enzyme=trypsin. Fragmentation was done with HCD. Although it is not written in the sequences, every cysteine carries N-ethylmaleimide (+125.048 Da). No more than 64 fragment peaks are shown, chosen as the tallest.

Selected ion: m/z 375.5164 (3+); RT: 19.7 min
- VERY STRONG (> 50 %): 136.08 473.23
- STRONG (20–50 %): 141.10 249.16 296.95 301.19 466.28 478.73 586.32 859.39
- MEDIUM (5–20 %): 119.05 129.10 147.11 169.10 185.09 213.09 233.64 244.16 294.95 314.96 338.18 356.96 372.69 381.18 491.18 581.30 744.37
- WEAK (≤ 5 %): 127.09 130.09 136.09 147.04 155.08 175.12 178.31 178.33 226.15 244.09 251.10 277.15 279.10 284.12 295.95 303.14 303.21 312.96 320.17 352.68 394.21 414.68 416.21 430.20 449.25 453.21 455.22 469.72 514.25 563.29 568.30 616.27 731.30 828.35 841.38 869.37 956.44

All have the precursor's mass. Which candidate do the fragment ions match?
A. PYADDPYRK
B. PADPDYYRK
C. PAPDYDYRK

C, namely PAPDYDYRK. Count of matched b and y ions: 5 for A, 12 for B and 14 for C.

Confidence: 0.99
Assigned peaks:
* 147.11 = y1
* 303.21 = y2
* 466.28 = y3
* 233.64 = y3 2+
* 581.30 = y4
* 744.37 = y5
* 372.69 = y5 2+
* 859.39 = y6
* 430.20 = y6 2+
* 956.44 = y7
* 478.73 = y7 2+
* 514.25 = y8 2+
* 169.10 = b2
* 381.18 = b4
* 129.10 = y1-H2O
* 130.09 = y1-NH3
* 449.25 = y3-NH3
* 563.29 = y4-H2O
* 841.38 = y6-H2O
* 469.72 = y7-H2O 2+
* 141.10 = a2
* 185.09 = internal PD-CO
* 213.09 = internal PD
* 251.10 = internal DY-CO
* 279.10 = internal DY
* 284.12 = internal APD
* 320.17 = internal YR
* 491.18 = internal PDYD
* 136.08 = imm(Y)